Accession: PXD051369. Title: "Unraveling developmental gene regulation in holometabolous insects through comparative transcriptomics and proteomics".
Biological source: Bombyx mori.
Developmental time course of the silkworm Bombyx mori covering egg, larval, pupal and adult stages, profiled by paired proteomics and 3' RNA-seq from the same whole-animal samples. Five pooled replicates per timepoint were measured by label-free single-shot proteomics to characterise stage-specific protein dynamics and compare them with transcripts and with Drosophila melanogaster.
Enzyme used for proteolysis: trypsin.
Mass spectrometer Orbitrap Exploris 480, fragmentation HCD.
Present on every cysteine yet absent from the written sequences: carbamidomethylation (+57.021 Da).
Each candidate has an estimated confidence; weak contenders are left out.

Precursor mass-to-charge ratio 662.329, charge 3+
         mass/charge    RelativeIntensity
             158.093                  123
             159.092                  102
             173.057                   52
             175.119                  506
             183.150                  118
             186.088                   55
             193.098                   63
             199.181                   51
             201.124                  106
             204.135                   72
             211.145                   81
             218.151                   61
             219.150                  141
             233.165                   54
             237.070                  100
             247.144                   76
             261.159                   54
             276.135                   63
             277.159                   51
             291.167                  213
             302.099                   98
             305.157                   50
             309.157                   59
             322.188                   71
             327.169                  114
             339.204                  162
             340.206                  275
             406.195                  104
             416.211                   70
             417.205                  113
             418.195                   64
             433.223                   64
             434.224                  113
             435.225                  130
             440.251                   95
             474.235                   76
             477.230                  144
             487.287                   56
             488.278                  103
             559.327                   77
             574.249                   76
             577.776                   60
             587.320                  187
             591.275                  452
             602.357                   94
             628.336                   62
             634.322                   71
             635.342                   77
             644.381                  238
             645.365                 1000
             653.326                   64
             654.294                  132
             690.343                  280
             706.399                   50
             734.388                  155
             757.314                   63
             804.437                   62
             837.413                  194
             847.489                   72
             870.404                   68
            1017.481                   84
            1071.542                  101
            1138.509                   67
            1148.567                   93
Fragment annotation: 204.135 -> y2, 291.167 -> y3, 302.099 -> internal-N(deam)GE, 309.157 -> internal-PTQ-H2O, 327.169 -> internal-PTQ, 406.195 -> y4, 440.251 -> internal-PTQL, 474.235 -> b4, 477.230 -> y5, 559.327 -> a5, 574.249 -> y6-NH3, 587.320 -> b5, 591.275 -> y6, 690.343 -> y7, 706.399 -> a6, 734.388 -> b6, 837.413 -> y8, 1138.509 -> y11, 1148.567 -> b10
Match: FPTQLFIN(deam)GEFVNADSGK
Chance of being right: 0.95
Modifications: deamidation on N8
Elemental formula: C91H133N21O29
Cleavages seen: 11 of 17
Source protein: 10-formyltetrahydrofolate dehydrogenase (A0A8R2M4A7)
Organism: Bombyx mori
Observed mass: 1983.965 Da
Residues the ladder does not order: F1-Q4, N8-E10, G17-K18